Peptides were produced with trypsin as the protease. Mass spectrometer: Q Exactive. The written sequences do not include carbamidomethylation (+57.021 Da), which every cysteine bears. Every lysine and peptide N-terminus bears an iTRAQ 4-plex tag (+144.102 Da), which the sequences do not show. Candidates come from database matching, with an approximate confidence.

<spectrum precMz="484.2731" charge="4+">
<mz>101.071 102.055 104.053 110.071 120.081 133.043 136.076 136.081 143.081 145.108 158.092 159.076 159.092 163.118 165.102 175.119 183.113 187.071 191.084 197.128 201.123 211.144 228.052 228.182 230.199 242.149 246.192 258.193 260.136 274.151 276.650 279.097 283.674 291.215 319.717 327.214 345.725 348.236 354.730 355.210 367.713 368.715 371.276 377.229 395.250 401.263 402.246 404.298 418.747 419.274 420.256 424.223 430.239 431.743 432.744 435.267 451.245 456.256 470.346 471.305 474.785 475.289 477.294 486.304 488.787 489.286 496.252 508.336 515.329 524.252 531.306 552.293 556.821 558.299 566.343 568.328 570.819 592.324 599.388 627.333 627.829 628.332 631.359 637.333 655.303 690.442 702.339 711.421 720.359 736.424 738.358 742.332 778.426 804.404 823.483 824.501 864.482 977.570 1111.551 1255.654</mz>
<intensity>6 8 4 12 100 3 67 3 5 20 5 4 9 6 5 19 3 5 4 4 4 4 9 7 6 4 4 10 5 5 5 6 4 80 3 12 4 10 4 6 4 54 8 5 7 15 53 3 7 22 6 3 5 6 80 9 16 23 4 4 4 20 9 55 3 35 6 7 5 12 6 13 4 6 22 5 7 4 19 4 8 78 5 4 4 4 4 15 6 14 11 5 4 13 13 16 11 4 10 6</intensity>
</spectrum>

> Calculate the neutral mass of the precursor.
It is 1933.063 Da, since (m/z − 1.00728) × 4 gives that value.

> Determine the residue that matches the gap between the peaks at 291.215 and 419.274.
Delta = 128.059; match: glutamine (Q) (residue mass 128.059).

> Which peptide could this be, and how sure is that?
GFKDQIYDIFQK, 99%

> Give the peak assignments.
101.071 → Imm-Q
120.081 → Imm-F
136.076 → Imm-Y
145.108 → whole tag
242.149 → QI internal
279.097 → YD internal
283.674 → y3^2+
291.215 → y1
368.715 → b4^2+
401.263 → y2-H2O
402.246 → y2-NH3
419.274 → y2
432.744 → b5^2+
489.286 → b6^2+
566.343 → y3
570.819 → b7^2+
628.332 → b8^2+
736.424 → b4
864.482 → b5
977.570 → b6
1255.654 → b8